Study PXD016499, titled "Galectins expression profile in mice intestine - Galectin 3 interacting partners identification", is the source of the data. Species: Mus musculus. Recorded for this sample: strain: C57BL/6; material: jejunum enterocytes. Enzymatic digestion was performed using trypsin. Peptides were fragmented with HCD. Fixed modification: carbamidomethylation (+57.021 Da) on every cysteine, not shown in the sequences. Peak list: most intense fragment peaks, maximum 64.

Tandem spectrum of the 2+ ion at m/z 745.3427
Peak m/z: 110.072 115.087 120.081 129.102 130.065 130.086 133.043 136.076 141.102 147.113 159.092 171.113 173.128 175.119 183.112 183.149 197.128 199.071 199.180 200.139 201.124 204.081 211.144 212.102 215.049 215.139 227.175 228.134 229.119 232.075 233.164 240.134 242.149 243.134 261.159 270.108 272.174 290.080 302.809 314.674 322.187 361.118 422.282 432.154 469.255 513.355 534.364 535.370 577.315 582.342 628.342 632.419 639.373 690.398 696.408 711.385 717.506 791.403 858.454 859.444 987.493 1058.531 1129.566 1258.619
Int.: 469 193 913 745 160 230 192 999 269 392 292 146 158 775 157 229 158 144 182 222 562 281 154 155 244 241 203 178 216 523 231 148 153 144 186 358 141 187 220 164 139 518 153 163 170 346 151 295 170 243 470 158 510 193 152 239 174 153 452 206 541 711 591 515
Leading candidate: ACEAAEFELFFR
Confidence: 99%
Modified residues: only the fixed ones; Molecular formula: C68H96N16O20S; Monoisotopic mass: 1488.6708 Da; Precursor mass error: +0.1 ppm; Matched intensity: 36%; Bond coverage: 10 of 11; Protein match: Nicotinate phosphoribosyltransferase (Naprt, Q8CC86); Location: 35-46; Organism: Mus musculus; Neutral mass: 1488.671 Da; Order not fixed by the main ion series: A1-C2
Ions assigned: 120.081 immonium F; 133.043 immonium C(cam); 175.119 y1; 204.081 a2; 232.075 b2; 322.187 y2; 361.118 b3; 432.154 b4; 469.255 y3; 582.342 y4; 711.385 y5; 858.454 y6; 987.493 y7; 1058.531 y8; 1129.566 y9; 1258.619 y10